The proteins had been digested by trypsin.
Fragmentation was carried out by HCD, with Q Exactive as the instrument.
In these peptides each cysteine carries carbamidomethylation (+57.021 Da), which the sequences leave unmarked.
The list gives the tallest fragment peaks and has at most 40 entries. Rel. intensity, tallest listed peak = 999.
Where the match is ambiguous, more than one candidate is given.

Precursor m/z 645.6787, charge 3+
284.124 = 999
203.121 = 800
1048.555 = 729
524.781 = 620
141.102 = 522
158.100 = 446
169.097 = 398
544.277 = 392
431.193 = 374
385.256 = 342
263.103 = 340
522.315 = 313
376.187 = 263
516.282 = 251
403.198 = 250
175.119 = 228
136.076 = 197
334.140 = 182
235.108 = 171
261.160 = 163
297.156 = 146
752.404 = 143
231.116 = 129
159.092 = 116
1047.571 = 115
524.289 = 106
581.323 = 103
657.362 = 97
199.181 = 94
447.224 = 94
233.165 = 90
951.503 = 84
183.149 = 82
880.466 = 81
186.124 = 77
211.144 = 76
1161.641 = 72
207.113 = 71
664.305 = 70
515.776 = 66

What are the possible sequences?
* MVPADFLIPAQTQ(deam)HPIR, good

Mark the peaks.
* 175.119 = y1 +R
* 385.256 = y3 +PI
* 522.315 = y4 +H
* 752.404 = y6 +TQ(deam)
* 880.466 = y7 +Q
* 951.503 = y8 +A
* 1048.555 = y9 +P
* 524.781 = y9++
* 1161.641 = y10 +I
* 581.323 = y10++
* 231.116 = b2 +MV
* 515.776 = y9-H2O++
* 203.121 = a2
* 284.124 = int PAD
* 297.156 = int PAQ
* 334.140 = int ADF
* 376.187 = int DFL
* 431.193 = int PADF
* 447.224 = int ADFL
* 544.277 = int PADFL
* 657.362 = int PADFLI
* 664.305 = int PAQTQ(deam)H

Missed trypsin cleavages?
Zero missed sites.

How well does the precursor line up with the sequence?
The calculated value is m/z 645.6767, and the resulting error is +3.0 ppm.

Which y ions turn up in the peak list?
y1, y3, y4, y6, y7, y8, y9 and y10.

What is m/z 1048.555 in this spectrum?
Ion y9 is the peak at m/z 1048.555: the last 9 residues (PAQTQHPIR), charge 1+.